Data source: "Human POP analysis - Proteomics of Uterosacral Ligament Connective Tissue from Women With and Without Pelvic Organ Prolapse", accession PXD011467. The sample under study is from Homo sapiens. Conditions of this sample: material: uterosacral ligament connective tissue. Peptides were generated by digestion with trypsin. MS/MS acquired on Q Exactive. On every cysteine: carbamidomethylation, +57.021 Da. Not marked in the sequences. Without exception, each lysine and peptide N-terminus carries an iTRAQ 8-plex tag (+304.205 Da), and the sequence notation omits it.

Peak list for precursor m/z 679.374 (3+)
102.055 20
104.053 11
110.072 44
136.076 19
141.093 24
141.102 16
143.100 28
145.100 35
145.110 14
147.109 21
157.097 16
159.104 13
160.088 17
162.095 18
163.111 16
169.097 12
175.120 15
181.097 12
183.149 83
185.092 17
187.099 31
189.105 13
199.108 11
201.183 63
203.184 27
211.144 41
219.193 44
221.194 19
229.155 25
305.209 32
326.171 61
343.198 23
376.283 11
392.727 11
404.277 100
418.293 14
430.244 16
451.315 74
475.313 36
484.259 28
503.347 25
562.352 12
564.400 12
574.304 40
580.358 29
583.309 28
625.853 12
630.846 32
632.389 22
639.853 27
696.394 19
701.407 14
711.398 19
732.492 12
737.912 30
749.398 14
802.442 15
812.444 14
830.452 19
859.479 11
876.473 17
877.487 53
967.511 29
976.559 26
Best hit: VVESTGVFTTMEK (0.99)
Modifications: only the fixed ones
Molecular formula: C76[13C]14H150N20[15N]2O28S
Theoretical neutral mass: 2035.1121 Da
Bond coverage: 9 of 12
Protein's organism: Homo sapiens
Measured neutral mass: 2035.100 Da
Peptide ends: one end was not made by the enzyme
Peaks accounted for: 102.055 = immonium E, 104.053 = immonium M, 305.209 = cleaved tag, 376.283 = a(1), 404.277 = b(1), 451.315 = y(1), 503.347 = b(2), 562.352 = y(2)-H2O, 580.358 = y(2), 632.389 = b(3), 701.407 = b(4)-H2O, 711.398 = y(3), 812.444 = y(4), 859.479 = b(6)-H2O, 877.487 = b(6), 976.559 = b(7)